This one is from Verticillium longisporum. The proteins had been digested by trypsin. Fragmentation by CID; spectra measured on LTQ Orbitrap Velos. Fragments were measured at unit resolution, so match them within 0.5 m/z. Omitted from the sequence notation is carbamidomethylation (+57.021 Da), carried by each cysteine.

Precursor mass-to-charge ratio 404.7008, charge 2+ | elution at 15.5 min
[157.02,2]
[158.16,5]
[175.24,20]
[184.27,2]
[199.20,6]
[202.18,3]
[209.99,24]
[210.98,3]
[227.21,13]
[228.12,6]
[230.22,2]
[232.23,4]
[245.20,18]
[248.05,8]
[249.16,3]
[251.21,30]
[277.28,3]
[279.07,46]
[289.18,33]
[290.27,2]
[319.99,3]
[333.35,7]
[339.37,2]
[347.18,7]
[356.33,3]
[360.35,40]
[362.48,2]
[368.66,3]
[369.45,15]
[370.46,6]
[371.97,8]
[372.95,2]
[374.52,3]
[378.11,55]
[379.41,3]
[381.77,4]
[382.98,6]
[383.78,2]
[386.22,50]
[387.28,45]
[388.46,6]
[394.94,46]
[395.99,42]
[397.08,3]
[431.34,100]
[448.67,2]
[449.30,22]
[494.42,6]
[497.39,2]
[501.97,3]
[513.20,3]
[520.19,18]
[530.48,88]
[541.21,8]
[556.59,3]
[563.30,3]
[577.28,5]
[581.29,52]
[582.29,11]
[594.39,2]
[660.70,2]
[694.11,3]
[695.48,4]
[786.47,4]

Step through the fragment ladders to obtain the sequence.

Taking the precursor at m/z 404.7008 with its charge of 2+, we get a neutral mass of 807.387 Da.

Reading from the C-terminal end, the y series starts at water plus a proton (19.018):
y1 175.24: +156.22 = R
y2 232.23: +56.99 = G
y3 289.18: +56.95 = G
y4 360.35: +71.17 = A
y5 431.34: +70.99 = A
y6 530.48: +99.14 = V
From the last y ion to the intact peptide (MH+): 277.91 = maybe D + Y, or F + M, or M + M(+15.99); order not shown

b series from the N-terminal end, starting value H+ (1.007):
b2 279.07: +278.06 = maybe D + Y, or F + M, or M + M(+15.99); order not shown
b3 378.11: +99.04 = V
b4 449.30: +71.19 = A
b5 520.19: +70.89 = A
b6 577.28: +57.09 = G
End of the b ladder to MH+ - H2O: 213.10 = maybe G + R, or N + V; order not shown

Combined: [278.06]VAAGGR. These steps give only the mass of each gap.

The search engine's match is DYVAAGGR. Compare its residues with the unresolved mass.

278.06: DY, 278.090 by calculation
Its calculated mass is 807.388 Da, and the precursor gives 807.387.

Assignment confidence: confident
Annotation: 158.16: y1-NH3 | 175.24: y1 | 232.23: y2 | 251.21: a2 | 279.07: b2 | 289.18: y3 | 360.35: y4 | 378.11: b3 | 431.34: y5 | 449.30: b4 | 520.19: b5 | 530.48: y6 | 577.28: b6